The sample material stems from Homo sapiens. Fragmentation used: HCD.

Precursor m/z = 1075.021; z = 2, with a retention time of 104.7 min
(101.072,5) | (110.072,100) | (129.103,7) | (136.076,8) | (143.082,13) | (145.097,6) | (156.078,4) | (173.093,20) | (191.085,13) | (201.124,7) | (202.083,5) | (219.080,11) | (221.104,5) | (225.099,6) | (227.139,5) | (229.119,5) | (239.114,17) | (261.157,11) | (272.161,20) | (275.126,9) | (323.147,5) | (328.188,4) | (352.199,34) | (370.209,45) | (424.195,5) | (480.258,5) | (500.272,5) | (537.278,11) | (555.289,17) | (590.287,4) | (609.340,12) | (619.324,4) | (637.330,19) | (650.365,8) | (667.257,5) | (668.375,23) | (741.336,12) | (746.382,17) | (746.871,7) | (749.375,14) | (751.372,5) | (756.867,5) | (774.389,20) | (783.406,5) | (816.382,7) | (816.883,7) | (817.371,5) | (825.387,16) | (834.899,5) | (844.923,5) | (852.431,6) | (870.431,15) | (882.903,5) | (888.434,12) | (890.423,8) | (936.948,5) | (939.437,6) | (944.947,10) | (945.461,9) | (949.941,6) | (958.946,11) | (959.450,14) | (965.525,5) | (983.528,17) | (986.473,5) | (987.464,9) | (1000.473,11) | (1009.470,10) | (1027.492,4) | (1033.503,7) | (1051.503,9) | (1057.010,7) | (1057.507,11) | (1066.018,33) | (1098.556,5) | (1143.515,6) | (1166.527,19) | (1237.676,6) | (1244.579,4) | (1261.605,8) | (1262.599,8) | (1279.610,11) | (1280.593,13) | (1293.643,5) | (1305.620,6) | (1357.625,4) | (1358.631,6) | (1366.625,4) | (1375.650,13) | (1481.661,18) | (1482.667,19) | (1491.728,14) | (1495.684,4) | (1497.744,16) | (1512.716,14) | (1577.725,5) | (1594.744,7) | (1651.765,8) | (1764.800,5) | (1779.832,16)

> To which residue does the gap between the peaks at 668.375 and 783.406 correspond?
A gap of 115.031 fits aspartate (D), residue mass 115.027.

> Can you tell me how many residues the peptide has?
Residues: 19.

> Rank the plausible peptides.
TAVIDHHNYDISDLGQHTL
P(correct): 99%

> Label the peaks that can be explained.
Q immonium 101.072, H immonium 110.072, Y immonium 136.076, a2 145.097, b2 173.093, internal IS 201.124, internal HT-H2O 221.104, internal ID 229.119, internal HT 239.114, b3 272.161, internal HH 275.126, internal GQH 323.147, internal VID 328.188, y3-H2O 352.199, y3 370.209, internal GQHT 424.195, y4-H2O 480.258, b5 500.272, y5-H2O 537.278, y5 555.289, a6 609.340, b6-H2O 619.324, b6 637.330, y6-H2O 650.365, y6 668.375, b13²⁺ 741.336, y13²⁺ 756.867, b7 774.389, y7 783.406, y14-H2O²⁺ 816.382, y14-NH3²⁺ 816.883, y14²⁺ 825.387, y8-H2O 852.431, y8 870.431, y15²⁺ 882.903, b8 888.434, b16²⁺ 890.423, y16²⁺ 939.437, b17-H2O²⁺ 949.941, b17²⁺ 958.946, b17²⁺ isotope 959.450, y9 983.528, b18-H2O²⁺ 1000.473, b18²⁺ 1009.470, b9 1051.503, prec-H2O²⁺ 1066.018, y10 1098.556, b10 1166.527, y11-NH3 1244.579, y11 1261.605, b11-NH3 1262.599, b11 1279.610, y12-H2O 1357.625, y12-NH3 1358.631, b12 1366.625, y12 1375.650, b13 1481.661, b13 isotope 1482.667, y13-NH3 1495.684, y13 1512.716, b14-NH3 1577.725, b14 1594.744, b15 1651.765, y15 1764.800, b16 1779.832

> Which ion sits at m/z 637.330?
Ion b6 is the peak at m/z 637.330: the first 6 residues (TAVIDH), charge 1+.

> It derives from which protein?
Dolichyl-diphosphooligosaccharide--protein glycosyltransferase 48 kDa subunit (DDOST, P39656), residues 154 to 172.